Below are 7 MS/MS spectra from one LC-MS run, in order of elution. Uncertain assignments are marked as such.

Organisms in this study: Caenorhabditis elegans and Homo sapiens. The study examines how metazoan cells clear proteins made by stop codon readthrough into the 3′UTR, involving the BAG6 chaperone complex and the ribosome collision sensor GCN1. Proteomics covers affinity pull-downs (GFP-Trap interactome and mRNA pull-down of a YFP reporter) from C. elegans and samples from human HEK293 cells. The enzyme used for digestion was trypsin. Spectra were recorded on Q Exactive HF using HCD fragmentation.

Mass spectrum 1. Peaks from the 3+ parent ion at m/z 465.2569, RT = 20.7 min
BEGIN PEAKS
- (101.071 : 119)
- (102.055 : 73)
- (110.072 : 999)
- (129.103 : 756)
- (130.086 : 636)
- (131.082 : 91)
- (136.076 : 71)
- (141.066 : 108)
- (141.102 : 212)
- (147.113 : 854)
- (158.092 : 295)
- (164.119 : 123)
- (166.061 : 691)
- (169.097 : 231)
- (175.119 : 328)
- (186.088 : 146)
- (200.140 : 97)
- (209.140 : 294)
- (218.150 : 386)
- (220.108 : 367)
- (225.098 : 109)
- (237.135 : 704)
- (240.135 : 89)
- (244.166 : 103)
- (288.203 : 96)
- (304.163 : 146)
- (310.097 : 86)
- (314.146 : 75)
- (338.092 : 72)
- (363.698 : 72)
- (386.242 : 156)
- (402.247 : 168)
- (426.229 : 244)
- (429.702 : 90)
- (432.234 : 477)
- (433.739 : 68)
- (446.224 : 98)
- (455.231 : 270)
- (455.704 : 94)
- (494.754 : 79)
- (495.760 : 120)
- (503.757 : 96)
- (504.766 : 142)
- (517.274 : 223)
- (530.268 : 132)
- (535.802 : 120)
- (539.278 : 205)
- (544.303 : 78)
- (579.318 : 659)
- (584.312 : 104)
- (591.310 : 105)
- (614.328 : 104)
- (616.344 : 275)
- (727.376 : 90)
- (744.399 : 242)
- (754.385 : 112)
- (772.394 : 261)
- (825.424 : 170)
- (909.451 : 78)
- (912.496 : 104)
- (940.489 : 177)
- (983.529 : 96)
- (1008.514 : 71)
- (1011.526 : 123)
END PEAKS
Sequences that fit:
1. VHSAIRADASPAAK [probable, 90%]
Fragment matches:
BEGIN PEAKS
- (101.071 : 119) (unknown)
- (102.055 : 73) (unknown)
- (110.072 : 999) (imm H)
- (129.103 : 756) (y1-H2O+)
- (130.086 : 636) (y1-NH3+)
- (131.082 : 91) (unknown)
- (136.076 : 71) (unknown)
- (141.066 : 108) (unknown)
- (141.102 : 212) (unknown)
- (147.113 : 854) (y1+)
- (158.092 : 295) (unknown)
- (164.119 : 123) (unknown)
- (166.061 : 691) (unknown)
- (169.097 : 231) (unknown)
- (175.119 : 328) (unknown)
- (186.088 : 146) (unknown)
- (200.140 : 97) (y2-H2O+)
- (209.140 : 294) (a2+)
- (218.150 : 386) (y2+)
- (220.108 : 367) (unknown)
- (225.098 : 109) (unknown)
- (237.135 : 704) (b2+)
- (240.135 : 89) (int PAA)
- (244.166 : 103) (unknown)
- (288.203 : 96) (unknown)
- (304.163 : 146) (unknown)
- (310.097 : 86) (unknown)
- (314.146 : 75) (unknown)
- (338.092 : 72) (unknown)
- (363.698 : 72) (unknown)
- (386.242 : 156) (y4+)
- (402.247 : 168) (unknown)
- (426.229 : 244) (unknown)
- (429.702 : 90) (unknown)
- (432.234 : 477) (y13+++)
- (433.739 : 68) (unknown)
- (446.224 : 98) (unknown)
- (455.231 : 270) (unknown)
- (455.704 : 94) (unknown)
- (494.754 : 79) (unknown)
- (495.760 : 120) (b10-H2O++)
- (503.757 : 96) (unknown)
- (504.766 : 142) (b10++)
- (517.274 : 223) (unknown)
- (530.268 : 132) (unknown)
- (535.802 : 120) (y11++)
- (539.278 : 205) (unknown)
- (544.303 : 78) (unknown)
- (579.318 : 659) (y12++)
- (584.312 : 104) (unknown)
- (591.310 : 105) (unknown)
- (614.328 : 104) (unknown)
- (616.344 : 275) (unknown)
- (727.376 : 90) (unknown)
- (744.399 : 242) (unknown)
- (754.385 : 112) (unknown)
- (772.394 : 261) (unknown)
- (825.424 : 170) (unknown)
- (909.451 : 78) (unknown)
- (912.496 : 104) (unknown)
- (940.489 : 177) (unknown)
- (983.529 : 96) (unknown)
- (1008.514 : 71) (b10+)
- (1011.526 : 123) (unknown)
END PEAKS

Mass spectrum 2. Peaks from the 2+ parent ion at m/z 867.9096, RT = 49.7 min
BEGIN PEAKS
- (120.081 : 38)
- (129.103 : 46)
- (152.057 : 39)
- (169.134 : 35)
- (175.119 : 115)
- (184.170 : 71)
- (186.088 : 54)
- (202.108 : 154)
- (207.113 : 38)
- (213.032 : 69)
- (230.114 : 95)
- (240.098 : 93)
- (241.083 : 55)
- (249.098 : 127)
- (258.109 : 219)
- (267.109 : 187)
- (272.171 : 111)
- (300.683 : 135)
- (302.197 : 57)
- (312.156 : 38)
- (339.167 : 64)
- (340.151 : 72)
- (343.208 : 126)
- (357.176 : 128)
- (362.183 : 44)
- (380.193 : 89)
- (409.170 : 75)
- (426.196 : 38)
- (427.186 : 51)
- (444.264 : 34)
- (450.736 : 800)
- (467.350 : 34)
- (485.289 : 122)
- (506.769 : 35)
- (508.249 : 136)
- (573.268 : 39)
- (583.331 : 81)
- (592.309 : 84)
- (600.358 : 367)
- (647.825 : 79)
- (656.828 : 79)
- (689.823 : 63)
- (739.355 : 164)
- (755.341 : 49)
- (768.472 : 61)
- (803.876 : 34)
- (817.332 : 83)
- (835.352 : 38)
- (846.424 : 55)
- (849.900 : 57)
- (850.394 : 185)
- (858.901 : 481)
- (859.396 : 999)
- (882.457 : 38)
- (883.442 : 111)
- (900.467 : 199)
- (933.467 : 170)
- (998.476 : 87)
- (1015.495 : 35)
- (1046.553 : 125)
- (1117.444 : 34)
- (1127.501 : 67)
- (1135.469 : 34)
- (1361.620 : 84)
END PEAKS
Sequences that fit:
1. QEVSFEDGQDTRAPR [confident, 99%]
Fragment matches:
BEGIN PEAKS
- (120.081 : 38) (imm F)
- (129.103 : 46) (unknown)
- (152.057 : 39) (unknown)
- (169.134 : 35) (unknown)
- (175.119 : 115) (y1+)
- (184.170 : 71) (unknown)
- (186.088 : 54) (int GQ)
- (202.108 : 154) (unknown)
- (207.113 : 38) (unknown)
- (213.032 : 69) (unknown)
- (230.114 : 95) (a2+)
- (240.098 : 93) (b2-H2O+)
- (241.083 : 55) (b2-NH3+)
- (249.098 : 127) (unknown)
- (258.109 : 219) (b2+)
- (267.109 : 187) (unknown)
- (272.171 : 111) (y2+)
- (300.683 : 135) (unknown)
- (302.197 : 57) (unknown)
- (312.156 : 38) (unknown)
- (339.167 : 64) (b3-H2O+)
- (340.151 : 72) (b3-NH3+)
- (343.208 : 126) (y3+)
- (357.176 : 128) (b3+)
- (362.183 : 44) (unknown)
- (380.193 : 89) (unknown)
- (409.170 : 75) (unknown)
- (426.196 : 38) (b4-H2O+)
- (427.186 : 51) (b4-NH3+)
- (444.264 : 34) (unknown)
- (450.736 : 800) (y8++)
- (467.350 : 34) (unknown)
- (485.289 : 122) (unknown)
- (506.769 : 35) (unknown)
- (508.249 : 136) (y9++)
- (573.268 : 39) (b5-H2O+)
- (583.331 : 81) (y5-NH3+)
- (592.309 : 84) (unknown)
- (600.358 : 367) (y5+)
- (647.825 : 79) (unknown)
- (656.828 : 79) (unknown)
- (689.823 : 63) (y12++)
- (739.355 : 164) (y13++)
- (755.341 : 49) (unknown)
- (768.472 : 61) (unknown)
- (803.876 : 34) (y14++)
- (817.332 : 83) (b7-H2O+)
- (835.352 : 38) (b7+)
- (846.424 : 55) (unknown)
- (849.900 : 57) (unknown)
- (850.394 : 185) (unknown)
- (858.901 : 481) (prec-H2O++)
- (859.396 : 999) (prec-NH3++)
- (882.457 : 38) (y8-H2O+)
- (883.442 : 111) (y8-NH3+)
- (900.467 : 199) (y8+)
- (933.467 : 170) (unknown)
- (998.476 : 87) (y9-NH3+)
- (1015.495 : 35) (y9+)
- (1046.553 : 125) (unknown)
- (1117.444 : 34) (b10-H2O+)
- (1127.501 : 67) (y10-NH3+)
- (1135.469 : 34) (unknown)
- (1361.620 : 84) (y12-NH3+)
END PEAKS

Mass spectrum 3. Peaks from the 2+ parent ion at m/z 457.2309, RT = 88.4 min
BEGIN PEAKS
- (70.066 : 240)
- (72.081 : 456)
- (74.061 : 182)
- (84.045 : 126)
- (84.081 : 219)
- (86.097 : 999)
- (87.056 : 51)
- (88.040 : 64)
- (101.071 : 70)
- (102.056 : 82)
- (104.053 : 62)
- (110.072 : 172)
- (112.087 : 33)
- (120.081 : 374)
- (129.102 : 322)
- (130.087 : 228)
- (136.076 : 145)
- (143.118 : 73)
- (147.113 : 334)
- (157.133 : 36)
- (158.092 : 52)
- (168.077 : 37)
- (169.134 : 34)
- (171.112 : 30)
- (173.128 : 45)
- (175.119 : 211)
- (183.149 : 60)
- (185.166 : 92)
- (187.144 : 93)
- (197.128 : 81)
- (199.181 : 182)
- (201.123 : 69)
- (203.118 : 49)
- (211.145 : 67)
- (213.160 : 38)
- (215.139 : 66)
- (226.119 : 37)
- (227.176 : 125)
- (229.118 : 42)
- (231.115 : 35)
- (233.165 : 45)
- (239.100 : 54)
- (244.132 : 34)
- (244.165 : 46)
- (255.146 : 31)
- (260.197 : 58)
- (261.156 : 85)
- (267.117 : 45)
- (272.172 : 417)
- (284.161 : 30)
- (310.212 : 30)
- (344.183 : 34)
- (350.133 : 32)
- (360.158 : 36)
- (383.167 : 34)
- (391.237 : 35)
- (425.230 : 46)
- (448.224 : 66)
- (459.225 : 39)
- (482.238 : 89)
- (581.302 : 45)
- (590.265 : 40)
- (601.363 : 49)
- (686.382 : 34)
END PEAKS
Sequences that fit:
1. M(+15.99)FEVMIK [likely, 75%]
2. MFEVM(+15.99)IK [unlikely, 15%]
Fragment matches for the leading candidate:
BEGIN PEAKS
- (70.066 : 240) (unknown)
- (72.081 : 456) (imm V)
- (74.061 : 182) (unknown)
- (84.045 : 126) (imm E-H2O)
- (84.081 : 219) (imm K-NH3)
- (86.097 : 999) (imm L/I)
- (87.056 : 51) (unknown)
- (88.040 : 64) (unknown)
- (101.071 : 70) (unknown)
- (102.056 : 82) (imm E)
- (104.053 : 62) (imm M)
- (110.072 : 172) (unknown)
- (112.087 : 33) (unknown)
- (120.081 : 374) (imm F)
- (129.102 : 322) (y1-H2O+)
- (130.087 : 228) (y1-NH3+)
- (136.076 : 145) (unknown)
- (143.118 : 73) (unknown)
- (147.113 : 334) (y1+)
- (157.133 : 36) (unknown)
- (158.092 : 52) (unknown)
- (168.077 : 37) (unknown)
- (169.134 : 34) (unknown)
- (171.112 : 30) (unknown)
- (173.128 : 45) (unknown)
- (175.119 : 211) (unknown)
- (183.149 : 60) (unknown)
- (185.166 : 92) (unknown)
- (187.144 : 93) (unknown)
- (197.128 : 81) (unknown)
- (199.181 : 182) (unknown)
- (201.123 : 69) (unknown)
- (203.118 : 49) (unknown)
- (211.145 : 67) (unknown)
- (213.160 : 38) (unknown)
- (215.139 : 66) (unknown)
- (226.119 : 37) (unknown)
- (227.176 : 125) (unknown)
- (229.118 : 42) (unknown)
- (231.115 : 35) (b2-CH4SO+)
- (233.165 : 45) (unknown)
- (239.100 : 54) (unknown)
- (244.132 : 34) (unknown)
- (244.165 : 46) (unknown)
- (255.146 : 31) (unknown)
- (260.197 : 58) (y2+)
- (261.156 : 85) (unknown)
- (267.117 : 45) (a2+)
- (272.172 : 417) (unknown)
- (284.161 : 30) (unknown)
- (310.212 : 30) (unknown)
- (344.183 : 34) (unknown)
- (350.133 : 32) (unknown)
- (360.158 : 36) (b3-CH4SO+)
- (383.167 : 34) (unknown)
- (391.237 : 35) (y3+)
- (425.230 : 46) (prec-CH4SO++)
- (448.224 : 66) (prec-H2O++)
- (459.225 : 39) (b4-CH4SO+)
- (482.238 : 89) (unknown)
- (581.302 : 45) (unknown)
- (590.265 : 40) (b5-CH4SO+)
- (601.363 : 49) (unknown)
- (686.382 : 34) (unknown)
END PEAKS

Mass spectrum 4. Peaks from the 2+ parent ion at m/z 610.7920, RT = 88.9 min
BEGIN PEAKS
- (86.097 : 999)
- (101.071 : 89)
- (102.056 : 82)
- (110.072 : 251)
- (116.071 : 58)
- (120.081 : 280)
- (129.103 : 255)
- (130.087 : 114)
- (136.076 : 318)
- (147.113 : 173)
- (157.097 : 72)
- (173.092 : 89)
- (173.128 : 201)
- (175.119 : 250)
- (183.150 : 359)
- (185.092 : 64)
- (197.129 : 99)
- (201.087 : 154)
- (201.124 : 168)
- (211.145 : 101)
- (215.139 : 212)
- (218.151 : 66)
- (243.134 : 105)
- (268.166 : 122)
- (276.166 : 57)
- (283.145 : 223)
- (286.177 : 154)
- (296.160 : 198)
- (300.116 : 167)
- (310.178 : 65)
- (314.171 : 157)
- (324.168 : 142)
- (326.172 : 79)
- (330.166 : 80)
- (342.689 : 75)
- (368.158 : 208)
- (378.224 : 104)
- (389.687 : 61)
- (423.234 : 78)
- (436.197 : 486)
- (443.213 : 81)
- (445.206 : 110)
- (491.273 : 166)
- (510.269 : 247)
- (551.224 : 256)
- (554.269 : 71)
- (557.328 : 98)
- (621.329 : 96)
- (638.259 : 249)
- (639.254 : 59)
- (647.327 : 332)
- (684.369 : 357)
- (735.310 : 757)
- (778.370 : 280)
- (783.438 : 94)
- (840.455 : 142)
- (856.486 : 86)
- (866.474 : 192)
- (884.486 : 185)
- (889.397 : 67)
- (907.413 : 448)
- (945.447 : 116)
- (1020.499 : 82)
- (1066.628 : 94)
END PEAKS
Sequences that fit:
1. (+42.01)-ASIEMHSFTR [confident, 99%]
Fragment matches:
BEGIN PEAKS
- (86.097 : 999) (imm L/I)
- (101.071 : 89) (unknown)
- (102.056 : 82) (imm E)
- (110.072 : 251) (imm H)
- (116.071 : 58) (unknown)
- (120.081 : 280) (imm F)
- (129.103 : 255) (unknown)
- (130.087 : 114) (unknown)
- (136.076 : 318) (unknown)
- (147.113 : 173) (unknown)
- (157.097 : 72) (unknown)
- (173.092 : 89) (a2+)
- (173.128 : 201) (unknown)
- (175.119 : 250) (y1+)
- (183.150 : 359) (unknown)
- (185.092 : 64) (unknown)
- (197.129 : 99) (unknown)
- (201.087 : 154) (b2+)
- (201.124 : 168) (unknown)
- (211.145 : 101) (unknown)
- (215.139 : 212) (unknown)
- (218.151 : 66) (unknown)
- (243.134 : 105) (unknown)
- (268.166 : 122) (unknown)
- (276.166 : 57) (y2+)
- (283.145 : 223) (unknown)
- (286.177 : 154) (a3+)
- (296.160 : 198) (b3-H2O+)
- (300.116 : 167) (unknown)
- (310.178 : 65) (unknown)
- (314.171 : 157) (b3+)
- (324.168 : 142) (y5++)
- (326.172 : 79) (unknown)
- (330.166 : 80) (int SIE)
- (342.689 : 75) (unknown)
- (368.158 : 208) (unknown)
- (378.224 : 104) (unknown)
- (389.687 : 61) (y6++)
- (423.234 : 78) (y3+)
- (436.197 : 486) (unknown)
- (443.213 : 81) (b4+)
- (445.206 : 110) (y7-H2O++)
- (491.273 : 166) (unknown)
- (510.269 : 247) (y4+)
- (551.224 : 256) (unknown)
- (554.269 : 71) (y9++)
- (557.328 : 98) (unknown)
- (621.329 : 96) (unknown)
- (638.259 : 249) (unknown)
- (639.254 : 59) (unknown)
- (647.327 : 332) (y5+)
- (684.369 : 357) (unknown)
- (735.310 : 757) (unknown)
- (778.370 : 280) (y6+)
- (783.438 : 94) (unknown)
- (840.455 : 142) (unknown)
- (856.486 : 86) (unknown)
- (866.474 : 192) (unknown)
- (884.486 : 185) (unknown)
- (889.397 : 67) (y7-H2O+)
- (907.413 : 448) (y7+)
- (945.447 : 116) (unknown)
- (1020.499 : 82) (y8+)
- (1066.628 : 94) (unknown)
END PEAKS
Probable second peptide in the scan: IGRIEDVTPIPSDC(+57.02)TR (3+), giving y3+ 436.197, y4+ 551.224, y5+ 638.259, b6+ 684.369, y6+ 735.310, b7+ 783.438, b8+ 884.486, y8+ 945.447

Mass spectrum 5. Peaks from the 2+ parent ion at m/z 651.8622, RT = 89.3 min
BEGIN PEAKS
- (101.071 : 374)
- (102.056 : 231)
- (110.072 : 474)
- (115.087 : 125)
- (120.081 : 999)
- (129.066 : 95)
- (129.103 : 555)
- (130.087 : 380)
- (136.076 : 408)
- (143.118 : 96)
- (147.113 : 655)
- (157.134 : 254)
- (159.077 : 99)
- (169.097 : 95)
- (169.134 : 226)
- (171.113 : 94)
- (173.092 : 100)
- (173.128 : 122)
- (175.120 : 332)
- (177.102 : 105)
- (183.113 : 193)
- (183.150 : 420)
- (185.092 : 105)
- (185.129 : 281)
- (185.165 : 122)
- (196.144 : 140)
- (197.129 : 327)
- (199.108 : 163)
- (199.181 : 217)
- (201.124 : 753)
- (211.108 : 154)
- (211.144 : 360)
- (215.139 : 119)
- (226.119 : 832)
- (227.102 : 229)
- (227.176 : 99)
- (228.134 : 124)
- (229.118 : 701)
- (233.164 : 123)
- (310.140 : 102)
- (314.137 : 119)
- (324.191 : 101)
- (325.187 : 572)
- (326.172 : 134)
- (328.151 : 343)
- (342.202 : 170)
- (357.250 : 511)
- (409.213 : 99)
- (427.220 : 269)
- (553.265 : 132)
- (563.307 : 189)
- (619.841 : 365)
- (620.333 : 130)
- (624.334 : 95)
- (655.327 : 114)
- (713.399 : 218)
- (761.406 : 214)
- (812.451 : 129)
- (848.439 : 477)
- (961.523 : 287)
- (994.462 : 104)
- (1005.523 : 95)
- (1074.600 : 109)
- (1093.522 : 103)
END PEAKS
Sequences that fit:
1. EVIISSTTDPIK [confident, 99%]
Fragment matches:
BEGIN PEAKS
- (101.071 : 374) (unknown)
- (102.056 : 231) (a1+)
- (110.072 : 474) (unknown)
- (115.087 : 125) (unknown)
- (120.081 : 999) (unknown)
- (129.066 : 95) (unknown)
- (129.103 : 555) (y1-H2O+)
- (130.087 : 380) (y1-NH3+)
- (136.076 : 408) (unknown)
- (143.118 : 96) (unknown)
- (147.113 : 655) (y1+)
- (157.134 : 254) (unknown)
- (159.077 : 99) (unknown)
- (169.097 : 95) (unknown)
- (169.134 : 226) (unknown)
- (171.113 : 94) (unknown)
- (173.092 : 100) (unknown)
- (173.128 : 122) (unknown)
- (175.120 : 332) (unknown)
- (177.102 : 105) (unknown)
- (183.113 : 193) (unknown)
- (183.150 : 420) (unknown)
- (185.092 : 105) (unknown)
- (185.129 : 281) (unknown)
- (185.165 : 122) (unknown)
- (196.144 : 140) (unknown)
- (197.129 : 327) (unknown)
- (199.108 : 163) (unknown)
- (199.181 : 217) (unknown)
- (201.124 : 753) (a2+)
- (211.108 : 154) (b2-H2O+)
- (211.144 : 360) (unknown)
- (215.139 : 119) (unknown)
- (226.119 : 832) (unknown)
- (227.102 : 229) (unknown)
- (227.176 : 99) (unknown)
- (228.134 : 124) (unknown)
- (229.118 : 701) (b2+)
- (233.164 : 123) (unknown)
- (310.140 : 102) (unknown)
- (314.137 : 119) (int TDP)
- (324.191 : 101) (b3-H2O+)
- (325.187 : 572) (unknown)
- (326.172 : 134) (int DPI)
- (328.151 : 343) (unknown)
- (342.202 : 170) (b3+)
- (357.250 : 511) (y3+)
- (409.213 : 99) (unknown)
- (427.220 : 269) (int TDPI)
- (553.265 : 132) (unknown)
- (563.307 : 189) (unknown)
- (619.841 : 365) (unknown)
- (620.333 : 130) (unknown)
- (624.334 : 95) (unknown)
- (655.327 : 114) (unknown)
- (713.399 : 218) (unknown)
- (761.406 : 214) (y7+)
- (812.451 : 129) (unknown)
- (848.439 : 477) (y8+)
- (961.523 : 287) (y9+)
- (994.462 : 104) (unknown)
- (1005.523 : 95) (unknown)
- (1074.600 : 109) (y10+)
- (1093.522 : 103) (unknown)
END PEAKS

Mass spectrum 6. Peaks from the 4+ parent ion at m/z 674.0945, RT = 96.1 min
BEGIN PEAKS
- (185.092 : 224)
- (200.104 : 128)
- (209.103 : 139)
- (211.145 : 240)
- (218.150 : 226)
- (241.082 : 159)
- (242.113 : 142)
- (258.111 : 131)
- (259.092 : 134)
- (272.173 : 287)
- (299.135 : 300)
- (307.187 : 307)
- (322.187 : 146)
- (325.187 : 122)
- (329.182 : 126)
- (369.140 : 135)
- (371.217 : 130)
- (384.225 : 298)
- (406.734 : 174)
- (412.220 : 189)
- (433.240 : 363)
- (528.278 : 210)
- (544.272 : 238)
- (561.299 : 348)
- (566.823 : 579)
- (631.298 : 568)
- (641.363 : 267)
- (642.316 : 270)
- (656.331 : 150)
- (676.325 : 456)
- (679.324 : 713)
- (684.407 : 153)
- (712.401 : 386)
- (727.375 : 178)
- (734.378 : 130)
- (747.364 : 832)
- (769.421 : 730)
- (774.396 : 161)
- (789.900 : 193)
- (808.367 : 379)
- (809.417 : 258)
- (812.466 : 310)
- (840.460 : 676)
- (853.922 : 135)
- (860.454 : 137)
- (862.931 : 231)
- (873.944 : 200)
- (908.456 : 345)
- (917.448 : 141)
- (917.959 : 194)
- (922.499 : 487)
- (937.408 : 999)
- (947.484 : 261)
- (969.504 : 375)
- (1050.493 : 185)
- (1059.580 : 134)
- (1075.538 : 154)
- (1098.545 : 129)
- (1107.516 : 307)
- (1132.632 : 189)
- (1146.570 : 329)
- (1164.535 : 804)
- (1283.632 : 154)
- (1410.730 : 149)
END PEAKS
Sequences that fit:
1. LERELAGAEEQALHAQSIADQSQAK [confident, 99%]
Fragment matches:
BEGIN PEAKS
- (185.092 : 224) (unknown)
- (200.104 : 128) (int QA)
- (209.103 : 139) (int HA)
- (211.145 : 240) (unknown)
- (218.150 : 226) (y2+)
- (241.082 : 159) (int EE-H2O)
- (242.113 : 142) (unknown)
- (258.111 : 131) (int EQ)
- (259.092 : 134) (int EE)
- (272.173 : 287) (unknown)
- (299.135 : 300) (unknown)
- (307.187 : 307) (unknown)
- (322.187 : 146) (int ALH)
- (325.187 : 122) (unknown)
- (329.182 : 126) (y3-NH3+)
- (369.140 : 135) (unknown)
- (371.217 : 130) (unknown)
- (384.225 : 298) (unknown)
- (406.734 : 174) (unknown)
- (412.220 : 189) (b8-NH3++)
- (433.240 : 363) (y4+)
- (528.278 : 210) (b4+)
- (544.272 : 238) (y5-NH3+)
- (561.299 : 348) (y5+)
- (566.823 : 579) (unknown)
- (631.298 : 568) (unknown)
- (641.363 : 267) (b5+)
- (642.316 : 270) (y12++)
- (656.331 : 150) (unknown)
- (676.325 : 456) (y6+)
- (679.324 : 713) (unknown)
- (684.407 : 153) (a6+)
- (712.401 : 386) (b6+)
- (727.375 : 178) (unknown)
- (734.378 : 130) (y14++)
- (747.364 : 832) (y7+)
- (769.421 : 730) (b7+)
- (774.396 : 161) (b14++)
- (789.900 : 193) (y15-NH3++)
- (808.367 : 379) (unknown)
- (809.417 : 258) (unknown)
- (812.466 : 310) (a8+)
- (840.460 : 676) (b8+)
- (853.922 : 135) (y16-H2O++)
- (860.454 : 137) (y8+)
- (862.931 : 231) (y16++)
- (873.944 : 200) (b16++)
- (908.456 : 345) (b17-H2O++)
- (917.448 : 141) (b17++)
- (917.959 : 194) (unknown)
- (922.499 : 487) (unknown)
- (937.408 : 999) (unknown)
- (947.484 : 261) (y9+)
- (969.504 : 375) (b9+)
- (1050.493 : 185) (unknown)
- (1059.580 : 134) (unknown)
- (1075.538 : 154) (y10+)
- (1098.545 : 129) (b10+)
- (1107.516 : 307) (unknown)
- (1132.632 : 189) (unknown)
- (1146.570 : 329) (y11+)
- (1164.535 : 804) (unknown)
- (1283.632 : 154) (y12+)
- (1410.730 : 149) (b13+)
END PEAKS

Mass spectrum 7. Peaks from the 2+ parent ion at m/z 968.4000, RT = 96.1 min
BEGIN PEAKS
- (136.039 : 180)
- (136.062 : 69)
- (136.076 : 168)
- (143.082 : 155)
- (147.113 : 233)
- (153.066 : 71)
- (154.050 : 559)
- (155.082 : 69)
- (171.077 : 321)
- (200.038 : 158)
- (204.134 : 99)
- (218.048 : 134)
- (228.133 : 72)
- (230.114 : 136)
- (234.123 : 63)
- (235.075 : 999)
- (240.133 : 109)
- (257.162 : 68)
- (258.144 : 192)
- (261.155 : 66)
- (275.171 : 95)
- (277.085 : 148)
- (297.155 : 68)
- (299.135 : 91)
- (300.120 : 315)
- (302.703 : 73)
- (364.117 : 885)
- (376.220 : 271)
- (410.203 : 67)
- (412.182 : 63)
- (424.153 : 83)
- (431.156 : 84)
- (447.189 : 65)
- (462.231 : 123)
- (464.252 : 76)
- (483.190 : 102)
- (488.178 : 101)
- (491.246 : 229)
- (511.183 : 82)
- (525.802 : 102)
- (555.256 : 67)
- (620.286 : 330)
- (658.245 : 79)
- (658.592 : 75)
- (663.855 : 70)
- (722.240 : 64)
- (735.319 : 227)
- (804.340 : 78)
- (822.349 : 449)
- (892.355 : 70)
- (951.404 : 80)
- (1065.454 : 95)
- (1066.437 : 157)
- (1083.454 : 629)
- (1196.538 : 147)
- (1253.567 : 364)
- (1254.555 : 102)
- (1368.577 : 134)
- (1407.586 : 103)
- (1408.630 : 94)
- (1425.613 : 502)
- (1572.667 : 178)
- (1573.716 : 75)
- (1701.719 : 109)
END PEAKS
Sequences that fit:
1. SM(+15.99)EFGDGINFSDEDTQK [confident, 99%]
Fragment matches:
BEGIN PEAKS
- (136.039 : 180) (unknown)
- (136.062 : 69) (unknown)
- (136.076 : 168) (unknown)
- (143.082 : 155) (unknown)
- (147.113 : 233) (y1+)
- (153.066 : 71) (unknown)
- (154.050 : 559) (unknown)
- (155.082 : 69) (unknown)
- (171.077 : 321) (b2-CH4SO+)
- (200.038 : 158) (unknown)
- (204.134 : 99) (unknown)
- (218.048 : 134) (unknown)
- (228.133 : 72) (int IN)
- (230.114 : 136) (int TQ)
- (234.123 : 63) (unknown)
- (235.075 : 999) (b2+)
- (240.133 : 109) (unknown)
- (257.162 : 68) (y2-H2O+)
- (258.144 : 192) (y2-NH3+)
- (261.155 : 66) (unknown)
- (275.171 : 95) (y2+)
- (277.085 : 148) (int M(+15.99)E)
- (297.155 : 68) (unknown)
- (299.135 : 91) (unknown)
- (300.120 : 315) (b3-CH4SO+)
- (302.703 : 73) (unknown)
- (364.117 : 885) (b3+)
- (376.220 : 271) (y3+)
- (410.203 : 67) (unknown)
- (412.182 : 63) (unknown)
- (424.153 : 83) (int M(+15.99)EF)
- (431.156 : 84) (unknown)
- (447.189 : 65) (b4-CH4SO+)
- (462.231 : 123) (int INFS)
- (464.252 : 76) (unknown)
- (483.190 : 102) (a4+)
- (488.178 : 101) (unknown)
- (491.246 : 229) (y4+)
- (511.183 : 82) (b4+)
- (525.802 : 102) (unknown)
- (555.256 : 67) (unknown)
- (620.286 : 330) (y5+)
- (658.245 : 79) (unknown)
- (658.592 : 75) (unknown)
- (663.855 : 70) (unknown)
- (722.240 : 64) (b7-H2O+)
- (735.319 : 227) (y6+)
- (804.340 : 78) (y7-H2O+)
- (822.349 : 449) (y7+)
- (892.355 : 70) (unknown)
- (951.404 : 80) (y8-H2O+)
- (1065.454 : 95) (y9-H2O+)
- (1066.437 : 157) (y9-NH3+)
- (1083.454 : 629) (y9+)
- (1196.538 : 147) (y10+)
- (1253.567 : 364) (y11+)
- (1254.555 : 102) (unknown)
- (1368.577 : 134) (y12+)
- (1407.586 : 103) (y13-H2O+)
- (1408.630 : 94) (unknown)
- (1425.613 : 502) (y13+)
- (1572.667 : 178) (y14+)
- (1573.716 : 75) (unknown)
- (1701.719 : 109) (y15+)
END PEAKS